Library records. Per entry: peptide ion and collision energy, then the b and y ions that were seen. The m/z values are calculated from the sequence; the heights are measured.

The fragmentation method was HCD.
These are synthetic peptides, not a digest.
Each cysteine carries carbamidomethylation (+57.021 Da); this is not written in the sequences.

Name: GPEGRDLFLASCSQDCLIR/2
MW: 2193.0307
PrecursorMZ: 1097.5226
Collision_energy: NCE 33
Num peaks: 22
175.1190 28 y1
284.1241 2 b3
401.2871 2 y3
497.2467 5 b5
561.3177 100 y4
612.2736 30 b6
676.3447 3 y5
725.3577 4 b7
872.4261 4 b8
891.4353 3 y7
955.9642 83 y16^2
985.5101 11 b9
1020.4855 10 y17^2
1051.4659 4 y8
1056.5472 12 b10
1069.0118 3 y18^2
1138.4979 15 y9
1209.5350 21 y10
1322.6191 11 y11
1469.6875 8 y12
1582.7716 12 y13
1633.7275 27 b15

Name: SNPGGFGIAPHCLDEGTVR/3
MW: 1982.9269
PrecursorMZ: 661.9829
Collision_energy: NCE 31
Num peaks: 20
175.1190 35 y1
202.0822 59 b2
432.2565 21 y4
543.7535 52 y9^2
561.2991 42 y5
592.2798 100 y10^2
627.7984 51 y11^2
676.3260 32 y6
684.3405 15 y12^2
712.8512 49 y13^2
786.3854 25 y14^2
789.4101 31 y7
814.8961 40 y15^2
843.4069 84 y16^2
891.9332 72 y17^2
948.9547 7 y18^2
949.4407 55 y8
1086.4996 17 y9
1183.5525 90 y10
1254.5896 33 y11

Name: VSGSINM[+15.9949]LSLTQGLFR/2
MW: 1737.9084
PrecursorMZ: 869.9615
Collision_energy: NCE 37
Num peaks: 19
175.1190 23 y1
187.1077 17 b2
244.1292 5 b3
322.1874 15 y2
331.1612 15 b4
435.2714 4 y3
444.2453 1 b5
492.2929 25 y4
558.2882 2 b6
620.3515 21 y5
648.3425 1 y11^2
721.3992 46 y6
820.4272 1 y15^2
834.4832 38 y7
921.5153 100 y8
1034.5994 54 y9
1181.6348 6 y10
1295.6776 10 y11
1408.7617 1 y12